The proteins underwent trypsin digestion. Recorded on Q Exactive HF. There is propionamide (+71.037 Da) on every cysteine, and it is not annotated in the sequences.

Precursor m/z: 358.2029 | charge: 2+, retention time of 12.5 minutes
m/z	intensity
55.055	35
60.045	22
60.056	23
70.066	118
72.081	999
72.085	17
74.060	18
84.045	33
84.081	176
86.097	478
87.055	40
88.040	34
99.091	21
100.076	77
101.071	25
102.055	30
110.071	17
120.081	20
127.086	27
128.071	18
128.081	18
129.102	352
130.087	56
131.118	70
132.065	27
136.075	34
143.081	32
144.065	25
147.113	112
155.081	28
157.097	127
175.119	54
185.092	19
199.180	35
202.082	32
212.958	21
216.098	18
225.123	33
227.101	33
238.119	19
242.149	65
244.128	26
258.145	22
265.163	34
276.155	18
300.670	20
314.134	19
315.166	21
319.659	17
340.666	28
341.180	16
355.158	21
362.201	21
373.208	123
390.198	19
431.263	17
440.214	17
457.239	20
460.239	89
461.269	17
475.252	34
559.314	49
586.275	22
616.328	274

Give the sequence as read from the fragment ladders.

The precursor ion (m/z 358.2029, charge 2+) has a neutral mass of 714.391 Da.

y ions: C-terminus first, starting mass water plus a proton (19.018):
y1 147.113: +128.095 = K
y2 276.155: +129.042 = E
y3 373.208: +97.053 = P
y4 460.239: +87.031 = S
y 616.328: +156.089 = a mass that would fit R, or G + V
MH+ minus the last y ion: 99.07 = V

Combined: V(156.089 Da)SPEK. These steps give only the mass of each gap.

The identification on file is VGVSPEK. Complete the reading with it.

GV accounts for the 156.089 gap (calc. 156.090).
Peptide mass: 714.391 Da (calculated).

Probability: 0.99
Peak annotations: 147.113 y1 | 276.155 y2 | 373.208 y3 | 460.239 y4 | 616.328 y6 | 157.097 b2 | 130.087 y1-NH3 | 258.145 y2-H2O | 129.102 a2 | 185.092 int SP | 227.101 int PE | 244.128 int GVS | 314.134 int SPE | 341.180 int GVSP | 60.045 imm(S) | 70.066 imm(P) | 72.081 imm(V) | 84.045 imm(E-H2O) | 84.081 imm(K-NH3) | 102.055 imm(E)